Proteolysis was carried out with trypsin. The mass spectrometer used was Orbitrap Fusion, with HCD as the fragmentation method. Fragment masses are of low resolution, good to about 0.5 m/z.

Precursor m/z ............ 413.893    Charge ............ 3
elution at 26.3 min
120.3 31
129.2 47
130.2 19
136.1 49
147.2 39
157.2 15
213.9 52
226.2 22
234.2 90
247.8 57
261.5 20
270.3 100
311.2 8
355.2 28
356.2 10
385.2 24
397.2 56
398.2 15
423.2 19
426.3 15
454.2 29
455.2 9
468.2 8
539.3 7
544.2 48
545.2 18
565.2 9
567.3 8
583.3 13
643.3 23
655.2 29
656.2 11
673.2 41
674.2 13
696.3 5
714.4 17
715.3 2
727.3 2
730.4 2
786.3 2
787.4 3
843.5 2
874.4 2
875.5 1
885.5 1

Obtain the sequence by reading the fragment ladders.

Precursor m/z 413.893, charge 3+, neutral mass 1238.657 Da.

y ladder (C-terminus first), start = water + proton (19.018):
y1 147.2: +128.2 = K/Q
y2 234.2: +87.0 = S
y3 397.2: +163.0 = Y
y4 544.2: +147.0 = F
y5 673.2: +129.0 = E
y6 786.3: +113.1 = L/I
y7 885.5: +99.2 = V
MH+ - last y ion: 354.2 = a gap (residues unknown)

From the N-terminus, the b series, with one proton (1.007) as its origin:
b2 226.2: +225.2 = a gap that may be K/Q + P (this step gives no order)
b3 355.2: +129.0 = E
b4 454.2: +99.0 = V
b5 567.3: +113.1 = L/I
b6 696.3: +129.0 = E
b7 843.5: +147.2 = F
Beyond the last b ion, up to the whole peptide (MH+, less water): 378.2 = a gap (residues unknown)

What the steps support is [225.2]EVLEFYS(K/Q); they leave the rest open. Read L as L or I.

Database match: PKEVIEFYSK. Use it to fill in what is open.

The gap of 225.2 is PK, calculated 225.148.
Total: 1238.655 Da calculated, 1238.657 Da from the precursor.

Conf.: almost certain, 99%
Peak labels: {"immonium F": 120.3, "y1-H2O": 129.2, "immonium Y": 136.1, "y1": 147.2, "b2": 226.2, "y2": 234.2, "b3": 355.2, "y3": 397.2, "y3 iso1": 398.2, "a4": 426.3, "b4": 454.2, "b4 iso1": 455.2, "y4": 544.2, "y4 iso1": 545.2, "b5": 567.3, "y5": 673.2, "y5 iso1": 674.2, "b6": 696.3, "y6": 786.3, "b7": 843.5, "y7": 885.5}